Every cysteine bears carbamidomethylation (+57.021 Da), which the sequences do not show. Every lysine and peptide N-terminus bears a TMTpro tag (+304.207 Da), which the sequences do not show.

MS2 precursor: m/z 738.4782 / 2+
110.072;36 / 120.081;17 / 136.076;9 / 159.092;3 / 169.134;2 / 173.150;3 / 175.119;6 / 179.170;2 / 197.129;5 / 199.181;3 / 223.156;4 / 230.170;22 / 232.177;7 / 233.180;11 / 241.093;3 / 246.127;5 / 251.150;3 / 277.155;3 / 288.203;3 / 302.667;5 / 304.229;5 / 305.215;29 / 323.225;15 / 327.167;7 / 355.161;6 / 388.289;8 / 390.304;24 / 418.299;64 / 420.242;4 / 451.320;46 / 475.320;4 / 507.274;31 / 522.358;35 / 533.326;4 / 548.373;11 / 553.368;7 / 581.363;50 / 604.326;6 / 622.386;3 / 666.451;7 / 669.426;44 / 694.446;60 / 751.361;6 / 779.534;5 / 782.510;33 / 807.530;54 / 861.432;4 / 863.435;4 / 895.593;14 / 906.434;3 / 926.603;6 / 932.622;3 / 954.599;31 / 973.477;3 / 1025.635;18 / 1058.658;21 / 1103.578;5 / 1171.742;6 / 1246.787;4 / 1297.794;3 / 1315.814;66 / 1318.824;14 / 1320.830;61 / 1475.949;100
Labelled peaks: y1+ +K = 451.320 | y2+ +A = 522.358 | y3+ +F = 669.426 | y4+ +I = 782.510 | y5+ +L = 895.593 | y6+ +Y = 1058.658 | b1+ +L = 418.299 | b2+ +Y = 581.363 | b3+ +L = 694.446 | b4+ +I = 807.530 | b5+ +F = 954.599 | b6+ +A = 1025.635 | a1+ = 390.304 | a2+ = 553.368 | a3+ = 666.451 | a4+ = 779.534 | a5+ = 926.603 | precursor+ = 1475.949 | internal YL = 277.155 | immonium F = 120.081 | immonium Y = 136.076 | intact tag = 305.215
Hits:
1. LYLIFAK (confidence 50%)
2. LYLLFAK (confidence 50%)
The sequence fits with Ile and with Leu.

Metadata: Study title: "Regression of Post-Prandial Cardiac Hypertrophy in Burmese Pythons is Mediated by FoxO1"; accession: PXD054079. The sample analysed here came from Python bivittatus. Sample details: material: heart ventricle tissue; mixed: pooled feeding timepoints (TMT multiplex). Digestion protease: trypsin. Measurements were performed with Q Exactive HF-X as the instrument. These are deconvoluted peaks, so an ion of higher charge, the precursor included, can appear at its 1+ m/z.